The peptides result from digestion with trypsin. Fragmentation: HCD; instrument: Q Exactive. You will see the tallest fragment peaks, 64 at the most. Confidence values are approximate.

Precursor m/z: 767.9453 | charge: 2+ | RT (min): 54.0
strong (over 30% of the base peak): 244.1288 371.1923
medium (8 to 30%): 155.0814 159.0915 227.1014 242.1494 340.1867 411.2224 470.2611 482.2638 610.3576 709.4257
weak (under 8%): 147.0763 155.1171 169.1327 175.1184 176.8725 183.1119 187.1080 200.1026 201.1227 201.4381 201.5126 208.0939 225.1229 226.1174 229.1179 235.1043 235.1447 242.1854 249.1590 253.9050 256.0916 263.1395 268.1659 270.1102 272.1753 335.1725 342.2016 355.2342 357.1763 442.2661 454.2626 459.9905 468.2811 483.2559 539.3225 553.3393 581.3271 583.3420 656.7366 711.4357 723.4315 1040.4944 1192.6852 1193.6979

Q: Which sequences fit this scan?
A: LQEVIKPELAAVPGA
Estimated confidence: high, 99%

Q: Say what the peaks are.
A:
m/z 147.0763: y2
m/z 155.0814: internal PG
m/z 201.1227: internal EV-CO
m/z 225.1229: b2-NH3
m/z 226.1174: y3-H2O
m/z 227.1014: internal PE
m/z 229.1179: internal EV
m/z 242.1494: b2
m/z 242.1854: internal IK
m/z 244.1288: y3
m/z 268.1659: internal AVP
m/z 340.1867: internal PEL
m/z 342.2016: internal EVI
m/z 355.2342: internal LAAV
m/z 357.1763: internal QEV
m/z 371.1923: b3
m/z 411.2224: internal PELA
m/z 442.2661: a4
m/z 468.2811: internal IKPE
m/z 470.2611: b4
m/z 482.2638: internal PELAA
m/z 581.3271: internal PELAAV
m/z 583.3420: b5
m/z 711.4357: b6
m/z 1192.6852: b11
m/z 1193.6979: b11 M+1

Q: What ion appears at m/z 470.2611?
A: m/z 470.2611 is labelled b4, which refers to the first 4 residues (LQEV), charge 1+.

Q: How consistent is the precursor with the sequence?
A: A theoretical m/z of 767.9456 puts the error at -0.4 ppm.

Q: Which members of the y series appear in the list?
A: y2 and y3.